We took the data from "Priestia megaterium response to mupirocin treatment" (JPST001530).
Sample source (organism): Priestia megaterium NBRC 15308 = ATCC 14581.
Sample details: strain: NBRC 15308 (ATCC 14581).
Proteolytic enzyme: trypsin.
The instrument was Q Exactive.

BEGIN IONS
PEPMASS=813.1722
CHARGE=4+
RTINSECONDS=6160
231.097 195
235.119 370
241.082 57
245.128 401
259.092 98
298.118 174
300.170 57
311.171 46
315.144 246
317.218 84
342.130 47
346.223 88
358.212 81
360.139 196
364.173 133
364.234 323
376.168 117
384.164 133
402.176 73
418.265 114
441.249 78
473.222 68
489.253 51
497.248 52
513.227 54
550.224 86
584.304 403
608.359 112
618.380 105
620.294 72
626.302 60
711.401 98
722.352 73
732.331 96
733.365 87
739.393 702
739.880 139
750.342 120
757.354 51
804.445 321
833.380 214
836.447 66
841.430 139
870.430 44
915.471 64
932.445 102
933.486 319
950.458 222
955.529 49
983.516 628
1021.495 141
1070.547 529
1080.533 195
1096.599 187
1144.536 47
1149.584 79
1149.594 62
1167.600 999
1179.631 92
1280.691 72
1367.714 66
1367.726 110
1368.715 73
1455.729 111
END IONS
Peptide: LLHPFMPFITEEIWQSLPHEGESITVAK (confidence 99%)
Molecular formula: C152H229N35O42S
Monoisotopic mass: 3248.6580 Da
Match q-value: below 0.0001
Protein: Valine--tRNA ligase (valS, A0A0B6APW8)
Measured neutral mass: 3248.660 Da
Fragment matches:
int(TE) 231.097
int(HP) 235.119
int(EE-H2O) 241.082
int(PF) 245.128
int(EE) 259.092
int(IW) 300.170
int(WQ) 315.144
y3 317.218
int(TEE-H2O) 342.130
b3-H2O 346.223
int(PFI) 358.212
int(TEE) 360.139
b3 364.234
int(PFM) 376.168
int(WQS-H2O) 384.164
int(WQS) 402.176
y4 418.265
int(PFMP) 473.222
int(MPFI) 489.253
int(HPFM) 513.227
int(PHEGE) 550.224
y11^2 584.304
b5 608.359
y6 618.380
a6 711.401
b6 739.393
y14-NH3^2 739.880
y8 804.445
b7 836.447
y15^2 841.430
y9-H2O 915.471
y9 933.486
b8 983.516
y10 1070.547
b9 1096.599
y11-H2O 1149.594
y11 1167.600
b10-H2O 1179.631
y12 1280.691
y13 1367.714
y13 M+1 1368.715
b12 1455.729